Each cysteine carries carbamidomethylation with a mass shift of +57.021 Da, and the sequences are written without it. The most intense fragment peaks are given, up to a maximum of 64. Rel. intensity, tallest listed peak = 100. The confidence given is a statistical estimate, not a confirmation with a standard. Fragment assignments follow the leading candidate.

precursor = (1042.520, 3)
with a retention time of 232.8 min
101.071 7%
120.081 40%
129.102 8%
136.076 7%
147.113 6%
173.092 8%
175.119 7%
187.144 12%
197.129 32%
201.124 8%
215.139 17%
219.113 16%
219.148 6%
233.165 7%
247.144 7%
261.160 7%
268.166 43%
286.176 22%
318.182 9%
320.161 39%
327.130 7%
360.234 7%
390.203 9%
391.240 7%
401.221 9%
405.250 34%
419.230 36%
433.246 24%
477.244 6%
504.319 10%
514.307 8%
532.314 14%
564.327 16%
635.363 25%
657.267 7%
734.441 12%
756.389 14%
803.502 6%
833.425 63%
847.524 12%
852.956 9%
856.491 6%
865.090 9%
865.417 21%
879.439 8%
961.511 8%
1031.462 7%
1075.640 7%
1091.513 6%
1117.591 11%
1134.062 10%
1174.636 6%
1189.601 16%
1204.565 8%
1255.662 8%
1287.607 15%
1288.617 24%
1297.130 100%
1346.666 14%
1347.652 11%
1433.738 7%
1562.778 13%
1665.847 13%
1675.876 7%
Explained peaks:
- y1, 147.113
- y3, 360.234
- y5, 564.327
- y6, 635.363
- y6++, 318.182
- y7, 734.441
- y8, 847.524
- y10, 1075.640
- y13, 1433.738
- y15, 1675.876
- y20++, 1134.062
- y23++, 1297.130
- y24++, 1346.666
- b2, 215.139
- b3, 286.176
- b4, 433.246
- b5, 532.314
- b14, 1562.778
- y1-H2O, 129.102
- y23-NH3++, 1288.617
- b2-H2O, 197.129
- b3-H2O, 268.166
- b5-H2O, 514.307
- a2, 187.144
- a4, 405.250
- a5, 504.319
- int(TA), 173.092
- int(AF), 219.113
- int(FV-CO), 219.148
- int(FI-CO), 233.165
- int(FV), 247.144
- int(FI), 261.160
- int(TAF), 320.161
- int(PND), 327.130
- int(FIE), 390.203
- int(TAFV), 419.230
- int(PNDGCL), 657.267
- imm. F, 120.081
Suggested sequence: ITAFVPNDGCLNFIEENDEVLVAGFGRK with an M+1 precursor 90%
Theoretical neutral mass: 3123.5335 Da; Organism: Homo sapiens; Observed mass: 3124.538 Da (M+1 peak); Order not fixed by the main ion series: I1-T2, P6-D8, G9-F13, E16-D18, E19-V20, G24-F25, G26-R27

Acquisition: The sample was prepared from Homo sapiens. Conditions of this sample: material: cells; extract: HLA class I bound peptides (immunoprecipitation); fraction: SCX fraction 2. How were the ions fragmented? By HCD.